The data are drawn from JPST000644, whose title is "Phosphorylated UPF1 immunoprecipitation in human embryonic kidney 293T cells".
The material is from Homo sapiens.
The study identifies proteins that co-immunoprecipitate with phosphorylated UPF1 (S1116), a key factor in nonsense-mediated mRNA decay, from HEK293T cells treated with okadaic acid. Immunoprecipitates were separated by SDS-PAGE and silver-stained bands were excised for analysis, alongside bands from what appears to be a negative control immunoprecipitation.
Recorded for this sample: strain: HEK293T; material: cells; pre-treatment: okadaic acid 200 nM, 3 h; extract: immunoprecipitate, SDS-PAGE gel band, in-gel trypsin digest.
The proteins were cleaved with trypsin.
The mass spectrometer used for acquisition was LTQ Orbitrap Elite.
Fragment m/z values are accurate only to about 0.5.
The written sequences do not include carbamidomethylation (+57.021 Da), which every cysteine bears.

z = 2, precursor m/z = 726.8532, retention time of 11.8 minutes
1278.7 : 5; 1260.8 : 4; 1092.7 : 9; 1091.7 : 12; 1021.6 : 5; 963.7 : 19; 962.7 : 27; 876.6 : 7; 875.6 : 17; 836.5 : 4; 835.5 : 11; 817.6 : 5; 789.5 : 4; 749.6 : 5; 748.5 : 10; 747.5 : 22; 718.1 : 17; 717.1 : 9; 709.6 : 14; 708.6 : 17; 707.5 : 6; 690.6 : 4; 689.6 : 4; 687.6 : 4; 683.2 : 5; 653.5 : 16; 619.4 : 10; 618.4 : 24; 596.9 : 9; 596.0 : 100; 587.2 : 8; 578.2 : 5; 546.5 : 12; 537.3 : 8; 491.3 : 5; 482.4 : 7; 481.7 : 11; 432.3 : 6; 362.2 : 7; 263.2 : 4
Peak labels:
432.3 y3 +KER
618.4 y4 +W
747.5 y5 +E
875.6 y6 +K
962.7 y7 +S
481.7 y7++
1091.7 y8 +E
546.5 y8++
596.0 y9++ +V
653.5 y10++ +D
263.2 b2 +FD
362.2 b3 +V
491.3 b4 +E
578.2 b5 +S
835.5 b7 +KE
1021.6 b8 +W
1278.7 b10 +KE
817.6 b7-H2O
1260.8 b10-H2O
718.1 parent-H2O++
619.4 y4 13C
748.5 y5 13C
836.5 b7 13C
876.6 y6 13C
963.7 y7 13C
1092.7 y8 13C
Leading candidate: FDVESKEWKER
P(correct): 0.99
Other contenders: none
Formula: C65H97N17O21
Calculated mass: 1451.7045 Da
Bonds covered: 9 of 10